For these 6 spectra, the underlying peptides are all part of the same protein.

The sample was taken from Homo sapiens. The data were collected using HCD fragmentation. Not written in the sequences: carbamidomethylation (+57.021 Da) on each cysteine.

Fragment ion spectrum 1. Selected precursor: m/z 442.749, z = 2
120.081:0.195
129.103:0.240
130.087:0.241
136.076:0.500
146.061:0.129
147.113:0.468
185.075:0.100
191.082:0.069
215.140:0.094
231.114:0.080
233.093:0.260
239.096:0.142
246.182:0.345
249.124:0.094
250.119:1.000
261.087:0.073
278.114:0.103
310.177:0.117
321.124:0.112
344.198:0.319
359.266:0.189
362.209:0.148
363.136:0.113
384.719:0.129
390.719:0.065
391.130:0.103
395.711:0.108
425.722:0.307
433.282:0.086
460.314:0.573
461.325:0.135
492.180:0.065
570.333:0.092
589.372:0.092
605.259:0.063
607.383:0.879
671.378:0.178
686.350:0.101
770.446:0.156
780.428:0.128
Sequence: NYFTLVK (very strong)
Annotated peaks:
ion	m/z
a2	250.119
y5	607.383
y4	460.314
imm. Y	136.076
y1	147.113
y2	246.182
internal FTL-H2O	344.198
y1-NH3	130.087
y1-H2O	129.103
imm. F	120.081
y3	359.266
y6	770.446
internal FTL	362.209
b2	278.114
internal FT	249.124
internal TL	215.140
y5-H2O	589.372
internal FT-H2O	231.114
b2-NH3	261.087

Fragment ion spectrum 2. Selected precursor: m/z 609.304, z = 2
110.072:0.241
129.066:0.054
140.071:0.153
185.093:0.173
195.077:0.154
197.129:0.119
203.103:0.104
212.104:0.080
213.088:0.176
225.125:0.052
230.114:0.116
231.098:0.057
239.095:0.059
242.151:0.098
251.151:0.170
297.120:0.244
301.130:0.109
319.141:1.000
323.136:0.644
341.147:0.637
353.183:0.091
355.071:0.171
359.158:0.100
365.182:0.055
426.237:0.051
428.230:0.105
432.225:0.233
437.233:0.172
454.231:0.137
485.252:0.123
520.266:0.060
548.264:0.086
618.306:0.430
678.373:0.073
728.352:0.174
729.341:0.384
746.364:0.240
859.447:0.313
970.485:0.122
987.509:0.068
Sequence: ETQLQWLHY (very strong)
Annotated peaks:
ion	m/z
y2	319.141
b3-H2O	341.147
y4	618.306
y5-NH3	729.341
y6	859.447
imm. H	110.072
y5	746.364
y3	432.225
b2-H2O	213.088
internal WLH	437.233
internal LH	251.151
b4-H2O	454.231
y7-NH3	970.485
internal TQ	230.114
y2-H2O	301.130
internal LQW	428.230
a2	203.103
b3	359.158
internal QL	242.151
internal TQ-H2O	212.104
y7	987.509
b2	231.098

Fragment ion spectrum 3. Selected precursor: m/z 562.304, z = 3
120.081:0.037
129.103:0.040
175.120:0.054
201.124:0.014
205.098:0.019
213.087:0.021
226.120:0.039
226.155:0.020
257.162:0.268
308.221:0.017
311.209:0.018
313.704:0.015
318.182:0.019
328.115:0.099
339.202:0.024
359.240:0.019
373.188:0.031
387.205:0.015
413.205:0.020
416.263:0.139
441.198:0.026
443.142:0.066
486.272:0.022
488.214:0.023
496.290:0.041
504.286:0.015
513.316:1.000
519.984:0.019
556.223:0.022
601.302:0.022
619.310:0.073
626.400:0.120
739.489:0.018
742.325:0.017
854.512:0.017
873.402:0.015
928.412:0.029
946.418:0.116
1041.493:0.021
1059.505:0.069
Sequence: FGISVDPDDILPGALR (very strong)
Annotated peaks:
ion	m/z
y5	513.316
y5^2+	257.162
y4	416.263
y6	626.400
b9	946.418
internal DPD	328.115
b6	619.310
b10	1059.505
internal DPDD	443.142
y1	175.120
y5-NH3	496.290
internal PGA	226.120
imm. F	120.081
b9-H2O	928.412
internal PDDI	441.198
internal LPGA	339.202
b6-H2O	601.302
b5-H2O	486.272
b10-H2O	1041.493
internal DP	213.087
b2	205.098
y3	359.240
b3	318.182
y7	739.489
y8	854.512
b4-H2O	387.205
b5	504.286
y6^2+	313.704
internal IS	201.124

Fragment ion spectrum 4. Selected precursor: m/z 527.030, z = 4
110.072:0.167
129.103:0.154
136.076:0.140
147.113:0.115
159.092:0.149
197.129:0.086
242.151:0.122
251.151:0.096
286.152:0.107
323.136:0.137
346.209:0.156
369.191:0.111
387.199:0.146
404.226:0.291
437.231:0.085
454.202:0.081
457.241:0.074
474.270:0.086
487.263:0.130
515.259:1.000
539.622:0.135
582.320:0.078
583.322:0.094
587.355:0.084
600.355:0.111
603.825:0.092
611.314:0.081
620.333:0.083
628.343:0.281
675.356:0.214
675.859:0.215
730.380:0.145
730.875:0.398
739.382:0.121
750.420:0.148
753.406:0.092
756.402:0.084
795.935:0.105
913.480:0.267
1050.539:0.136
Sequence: RETQLQWLHYYLQAQK (very strong)
Annotated peaks:
ion	m/z
b4	515.259
y11-NH3^2+	730.875
b5	628.343
y7	913.480
y10^2+ 13C	675.859
y10^2+	675.356
imm. H	110.072
y3	346.209
y1-H2O	129.103
imm. W	159.092
y6	750.420
b3	387.199
imm. Y	136.076
y8	1050.539
a4	487.263
internal QL	242.151
y11^2+	739.382
y1	147.113
b3-H2O	369.191
b2	286.152
y12^2+	795.935
internal LH	251.151
y4	474.270
internal WLH	437.231
y5	587.355
b6	756.402
b5-NH3	611.314
y9^2+	582.320
y7^2+	457.241

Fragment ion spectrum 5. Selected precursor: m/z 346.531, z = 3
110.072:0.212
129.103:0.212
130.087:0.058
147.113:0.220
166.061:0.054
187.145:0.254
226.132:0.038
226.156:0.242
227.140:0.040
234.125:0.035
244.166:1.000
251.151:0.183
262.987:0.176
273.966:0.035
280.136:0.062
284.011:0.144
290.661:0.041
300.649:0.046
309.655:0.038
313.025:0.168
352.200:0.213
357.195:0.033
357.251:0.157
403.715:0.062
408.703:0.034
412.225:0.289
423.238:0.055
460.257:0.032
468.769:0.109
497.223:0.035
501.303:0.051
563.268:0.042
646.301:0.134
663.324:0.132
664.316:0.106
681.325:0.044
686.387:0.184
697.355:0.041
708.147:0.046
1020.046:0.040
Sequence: TIHANGSLPK (very strong)
Annotated peaks:
ion	m/z
y2	244.166
y8^2+	412.225
a2	187.145
y2-H2O	226.156
y1	147.113
b3	352.200
imm. H	110.072
y1-H2O	129.103
y7	686.387
y5^2+	251.151
y3	357.251
b7-H2O	663.324
y9^2+	468.769
b7-NH3	664.316
y8-NH3^2+	403.715
y1-NH3	130.087
b4	423.238
y5	501.303
b7	681.325
y2-NH3	227.140
y9-NH3^2+	460.257

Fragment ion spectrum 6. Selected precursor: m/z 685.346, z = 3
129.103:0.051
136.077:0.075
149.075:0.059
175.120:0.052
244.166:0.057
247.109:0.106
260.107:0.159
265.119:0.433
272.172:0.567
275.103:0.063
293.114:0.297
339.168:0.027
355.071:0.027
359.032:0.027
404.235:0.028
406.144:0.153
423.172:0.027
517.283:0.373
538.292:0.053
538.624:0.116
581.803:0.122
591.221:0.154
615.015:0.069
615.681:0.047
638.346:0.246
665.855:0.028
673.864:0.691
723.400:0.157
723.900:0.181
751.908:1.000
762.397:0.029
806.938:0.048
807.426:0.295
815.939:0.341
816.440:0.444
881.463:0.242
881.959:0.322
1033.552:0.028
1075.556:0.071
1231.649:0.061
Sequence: EYMQGVALEPEHIREPR (very strong)
Annotated peaks:
ion	m/z
y13^2+	751.908
y11^2+	673.864
y2	272.172
y14^2+ 13C	816.440
a2	265.119
y8^2+	517.283
y14^2+	815.939
y15^2+ 13C	881.959
b2	293.114
y14-NH3^2+	807.426
y10^2+	638.346
y15^2+	881.463
y12^2+ 13C	723.900
internal MQ	260.107
y12^2+	723.400
b5-H2O	591.221
b3-H2O	406.144
y9^2+	581.803
imm. Y	136.077
b2-H2O	275.103
y1	175.120
y14-H2O^2+	806.938
internal PEHIRE	762.397
y8	1033.552
y6^2+	404.235
internal YMQ	423.172

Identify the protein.
Ethanolamine kinase 2 (ETNK2, Q9NVF9).

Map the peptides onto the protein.
FGISVDPDDILPGALR (54-69), EYMQGVALEPEHIREPR (154-170), TIHANGSLPK (184-193), NYFTLVK (202-208), RETQLQWLHYYLQAQK (302-317), ETQLQWLHY (303-311).

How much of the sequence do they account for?
covered=66; length=386 residues; coverage=17%